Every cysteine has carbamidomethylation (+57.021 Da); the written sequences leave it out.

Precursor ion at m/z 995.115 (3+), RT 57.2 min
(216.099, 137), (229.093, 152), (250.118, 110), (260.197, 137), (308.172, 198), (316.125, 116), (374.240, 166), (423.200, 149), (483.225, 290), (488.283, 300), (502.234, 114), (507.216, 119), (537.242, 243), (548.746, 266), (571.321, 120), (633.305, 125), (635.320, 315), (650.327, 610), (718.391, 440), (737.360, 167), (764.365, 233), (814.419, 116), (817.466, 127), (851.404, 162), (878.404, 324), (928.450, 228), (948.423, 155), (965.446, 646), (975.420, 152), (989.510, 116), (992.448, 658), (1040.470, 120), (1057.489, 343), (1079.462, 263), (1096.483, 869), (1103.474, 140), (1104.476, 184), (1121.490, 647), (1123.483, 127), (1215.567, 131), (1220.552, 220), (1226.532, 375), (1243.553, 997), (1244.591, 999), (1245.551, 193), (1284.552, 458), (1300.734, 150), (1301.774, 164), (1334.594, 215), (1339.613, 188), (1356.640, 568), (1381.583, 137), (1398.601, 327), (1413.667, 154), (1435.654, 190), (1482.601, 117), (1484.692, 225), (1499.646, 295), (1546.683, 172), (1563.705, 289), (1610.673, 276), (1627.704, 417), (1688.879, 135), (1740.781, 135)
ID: GHLDNISNNMFIGATNYENNEM[Oxidation]NNIK - confident, 99%
Source protein: Aconitate hydratase, mitochondrial (mAcon1, Q9VIE8)
Residues: 616-641
Organism: Drosophila melanogaster
Neutral mass: 2982.323 Da
Assigned peaks: 216.10 internal TN, 229.09 internal NN, 260.20 y2, 308.17 b3, 316.13 internal SNN, 374.24 y3, 423.20 b4, 483.23 b9 2+, 488.28 y4, 537.24 b5, 548.75 b10 2+, 571.32 y5-CH4SO, 633.31 b6-NH3, 635.32 y5, 650.33 b6, 737.36 b7, 764.37 y6, 851.40 b8, 878.40 y7, 928.45 y8-CH4SO, 948.42 b9-NH3, 965.45 b9, 975.42 y8-NH3, 992.45 y8, 1057.49 y9-CH4SO, 1079.46 b10-NH3, 1096.48 b10, 1103.47 y9-H2O, 1104.48 y9-H2O 13C, 1121.49 y9, 1215.57 a11, 1220.55 y10-CH4SO, 1226.53 b11-NH3, 1243.55 b11, 1284.55 y10, 1334.59 y11-CH4SO, 1339.61 b12-NH3, 1356.64 b12, 1381.58 y11-NH3, 1398.60 y11, 1413.67 b13, 1435.65 y12-CH4SO, 1484.69 b14, 1499.65 y12, 1563.71 y14-CH4SO, 1610.67 y14-NH3, 1627.70 y14, 1740.78 y15

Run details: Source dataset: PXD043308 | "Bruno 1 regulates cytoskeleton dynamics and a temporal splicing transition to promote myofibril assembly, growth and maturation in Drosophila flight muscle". In terms of species, the sample is from Drosophila melanogaster. The sample: material: flight muscle. Peptides were produced with trypsin as the protease. Instrument and fragmentation method: Q Exactive HF, HCD.